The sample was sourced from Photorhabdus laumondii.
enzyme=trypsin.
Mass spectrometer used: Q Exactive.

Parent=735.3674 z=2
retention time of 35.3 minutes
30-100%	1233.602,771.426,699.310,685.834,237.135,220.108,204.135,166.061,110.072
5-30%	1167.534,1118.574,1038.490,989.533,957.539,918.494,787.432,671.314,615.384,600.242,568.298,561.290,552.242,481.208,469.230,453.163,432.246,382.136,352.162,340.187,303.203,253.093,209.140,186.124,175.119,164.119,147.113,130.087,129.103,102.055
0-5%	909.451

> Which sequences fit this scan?
VHDEAFPLEEVGK
Estimated confidence: 99%
Alternatives: none in contention

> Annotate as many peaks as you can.
imm. E (102.055) | imm. H (110.072) | y1-H2O+ (129.103) | y1-NH3+ (130.087) | y1+ (147.113) | y2-H2O+ (186.124) | y2+ (204.135) | a2+ (209.140) | b2+ (237.135) | int. HD (253.093) | y3+ (303.203) | int. PLE (340.187) | b3+ (352.162) | int. HDE (382.136) | y4+ (432.246) | int. PLEE (469.230) | b4+ (481.208) | b5+ (552.242) | y5+ (561.290) | int. PLEEV (568.298) | a6+ (671.314) | y12++ (685.834) | b6+ (699.310) | y7+ (771.426) | b8+ (909.451) | y8+ (918.494) | y9+ (989.533) | b9+ (1038.490) | y10+ (1118.574) | b10+ (1167.534) | y11+ (1233.602)

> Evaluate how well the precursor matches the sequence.
The mass error is +0.3 ppm, as the calculated m/z is 735.3672.

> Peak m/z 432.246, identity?
The peak at m/z 432.246 comes from y4+, that is, the last 4 residues (EVGK), charge 1+.

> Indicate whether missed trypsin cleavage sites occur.
It has none.

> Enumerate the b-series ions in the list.
b2, b3, b4, b5, b6, b8, b9 and b10.